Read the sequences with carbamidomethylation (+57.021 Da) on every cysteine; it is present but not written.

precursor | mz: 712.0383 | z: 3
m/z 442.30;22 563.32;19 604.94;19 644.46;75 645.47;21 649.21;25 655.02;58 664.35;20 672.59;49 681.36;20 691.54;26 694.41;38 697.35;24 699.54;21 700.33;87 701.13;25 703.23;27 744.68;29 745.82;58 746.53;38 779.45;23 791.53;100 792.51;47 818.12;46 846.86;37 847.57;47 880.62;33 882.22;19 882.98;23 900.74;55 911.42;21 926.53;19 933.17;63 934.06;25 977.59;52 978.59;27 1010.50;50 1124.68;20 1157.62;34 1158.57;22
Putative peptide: TLVQPCPDVFWFPIVSTK
Confidence in the match: 90%
Mods: only the fixed ones
Calculated monoisotopic mass: 2133.0969 Da
Precursor error: -1.8 ppm
Bond coverage: 7 of 17
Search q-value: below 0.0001
Order not shown by the fragments: T1-Q4, P5-C6, P7-V9, P13-V15, S16-K18
Annotated peaks:
442.30 b4+
644.46 y6+
645.47 y6+ isotope
672.59 b11++
681.36 b6-H2O+
699.54 b6+
745.82 b12++
779.45 b7-NH3+
791.53 y7+
792.51 y7+ isotope
846.86 y14++
900.74 b15++
911.42 b8+ or y15++
977.59 y8+
978.59 y8+ isotope
1010.50 b9+
1124.68 y9+
1157.62 b10+
1158.57 b10+ isotope

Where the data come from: The biological source of the sample is Magallana gigas. Experimental condition: material: gill mitochondria; extract: phosphoprotein-enriched mitochondrial proteins. Enzymatic digestion was performed using trypsin. Fragment tolerance: 0.5 m/z.